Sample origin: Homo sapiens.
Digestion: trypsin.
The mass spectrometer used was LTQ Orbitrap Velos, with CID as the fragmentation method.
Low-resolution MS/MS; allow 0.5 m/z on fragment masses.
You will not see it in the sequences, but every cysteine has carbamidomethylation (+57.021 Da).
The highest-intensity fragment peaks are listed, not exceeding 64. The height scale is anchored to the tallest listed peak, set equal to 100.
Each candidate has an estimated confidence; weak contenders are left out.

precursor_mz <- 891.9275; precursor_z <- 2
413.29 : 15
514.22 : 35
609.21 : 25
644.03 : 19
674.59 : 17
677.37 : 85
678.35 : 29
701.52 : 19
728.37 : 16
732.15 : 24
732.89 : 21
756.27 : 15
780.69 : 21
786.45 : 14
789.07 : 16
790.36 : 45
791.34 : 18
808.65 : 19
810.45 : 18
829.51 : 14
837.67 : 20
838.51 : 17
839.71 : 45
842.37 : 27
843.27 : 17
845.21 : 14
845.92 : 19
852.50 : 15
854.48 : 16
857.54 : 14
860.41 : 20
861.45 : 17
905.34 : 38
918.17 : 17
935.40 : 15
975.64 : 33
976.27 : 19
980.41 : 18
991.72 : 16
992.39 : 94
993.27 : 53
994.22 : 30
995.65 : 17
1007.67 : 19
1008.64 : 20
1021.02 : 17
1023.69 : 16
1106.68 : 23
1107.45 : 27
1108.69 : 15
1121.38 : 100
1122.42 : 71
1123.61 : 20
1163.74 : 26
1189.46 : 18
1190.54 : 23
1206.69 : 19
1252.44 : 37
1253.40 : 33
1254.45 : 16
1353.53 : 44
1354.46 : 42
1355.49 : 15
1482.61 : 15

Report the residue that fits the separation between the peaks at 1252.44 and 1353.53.
Delta = 101.09; match: threonine (T) (residue mass 101.05).

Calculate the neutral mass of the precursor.
Computed: 1781.840 Da. Method: (m/z − 1.00728) × 2.

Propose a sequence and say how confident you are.
STLQTMESDIYTEVR[+10.0083] (confidence 0.99)

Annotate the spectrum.
413.29 y3 | 514.22 y4 | 677.37 y5 or y11^2 | 790.36 y6 | 905.34 y7 | 976.27 b9-NH3 | 992.39 y8 | 1121.38 y9 | 1122.42 y9 M+1 | 1252.44 y10 | 1253.40 y10 M+1 | 1353.53 y11 | 1354.46 y11 M+1 | 1482.61 b13-NH3